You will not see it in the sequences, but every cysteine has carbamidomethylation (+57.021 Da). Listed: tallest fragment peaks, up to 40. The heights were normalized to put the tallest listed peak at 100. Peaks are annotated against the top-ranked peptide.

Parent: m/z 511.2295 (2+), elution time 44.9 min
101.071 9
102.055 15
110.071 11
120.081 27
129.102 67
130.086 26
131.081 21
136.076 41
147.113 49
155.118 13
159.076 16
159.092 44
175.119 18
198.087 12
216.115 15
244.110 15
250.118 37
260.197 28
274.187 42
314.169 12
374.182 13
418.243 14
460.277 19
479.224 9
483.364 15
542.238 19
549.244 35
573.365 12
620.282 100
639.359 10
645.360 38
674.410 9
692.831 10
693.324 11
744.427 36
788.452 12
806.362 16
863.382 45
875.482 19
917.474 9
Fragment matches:
175.119 y(1)+
274.187 y(2)+
549.244 y(4)+
620.282 y(5)+
806.362 y(6)+
863.382 y(7)+
159.076 b(2)+
198.087 b(3)-H2O+
131.081 a(2)+
159.092 imm(W)
Suggested sequence: ASGWACDVR
Reliability: confident, 99%
Modifications: only the fixed ones; Molecular formula: C42H64N14O14S; Theoretical neutral mass: 1020.4447 Da; Bond coverage: 6 of 8; Neutral mass: 1020.444 Da
Another precursor seems to contribute: M[Oxidation]KEHLSNTLAEIK, 3+, precursor 510.60. Ions: y(1)+ 147.113, y(2)+ 260.197, y(4)+ 460.277, b(4)+ 542.238, y(6)+ 674.410, y(7)+ 788.452, y(8)+ 875.482

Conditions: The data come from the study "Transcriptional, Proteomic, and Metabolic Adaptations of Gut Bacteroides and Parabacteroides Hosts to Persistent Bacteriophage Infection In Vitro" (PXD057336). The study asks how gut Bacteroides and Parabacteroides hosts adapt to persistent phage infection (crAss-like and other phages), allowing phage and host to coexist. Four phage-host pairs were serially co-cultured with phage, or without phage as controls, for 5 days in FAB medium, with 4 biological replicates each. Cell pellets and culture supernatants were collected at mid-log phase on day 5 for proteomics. Proteolysis was carried out with trypsin. Tandem mass spectra were obtained on Orbitrap Exploris 480 by means of HCD fragmentation.